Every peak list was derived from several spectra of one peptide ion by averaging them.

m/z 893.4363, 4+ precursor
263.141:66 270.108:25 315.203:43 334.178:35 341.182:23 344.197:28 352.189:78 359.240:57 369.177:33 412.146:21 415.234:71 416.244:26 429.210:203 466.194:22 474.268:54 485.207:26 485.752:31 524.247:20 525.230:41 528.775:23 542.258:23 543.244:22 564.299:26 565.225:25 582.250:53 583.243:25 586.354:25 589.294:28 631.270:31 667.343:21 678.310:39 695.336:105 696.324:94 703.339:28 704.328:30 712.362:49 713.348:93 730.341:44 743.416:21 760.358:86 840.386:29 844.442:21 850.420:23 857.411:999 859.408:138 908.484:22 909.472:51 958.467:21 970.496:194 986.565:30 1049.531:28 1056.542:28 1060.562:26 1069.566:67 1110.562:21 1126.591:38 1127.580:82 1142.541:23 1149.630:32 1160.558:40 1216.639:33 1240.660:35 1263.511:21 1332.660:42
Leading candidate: EAN[+0.9840]NLGIPVFAIVDTNSDPDGVDFVIPGNDDAIR
Probability correct: 50%
Next best: EANN[+0.9840]LGIPVFAIVDTNSDPDGVDFVIPGNDDAIR (confidence 40%)
Localization is not certain.
Protein: Small ribosomal subunit protein uS2 (rpsB, P0A7V0)
Position in protein: 175-208
Species: Escherichia coli
Fragment assignments under the best match:
- 359.240: y3
- 474.268: y4
- 589.294: y5
- 703.339: y6
- 760.358: y7
- 857.411: y8
- 429.210: y8^2+
- 970.496: y9
- 485.752: y9^2+
- 1069.566: y10
- 1216.639: y11
- 850.420: y16^2+
- 543.244: b5
- 713.348: b7
- 909.472: b9
- 1056.542: b10
- 1127.580: b11
- 1240.660: b12
- 840.386: y8-NH3
- 412.146: b4-H2O
- 525.230: b5-H2O
- 582.250: b6-H2O
- 583.243: b6-NH3
- 695.336: b7-H2O
- 696.324: b7-NH3
- 270.108: int. PDG
- 344.197: int. PVF
- 369.177: int. PDGV
- 415.234: int. PVFA
- 631.270: int. PDGVDF
- 416.244: int. PVFA isotope

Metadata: Sampled organism(s): Escherichia coli. Acquired with HCD fragmentation.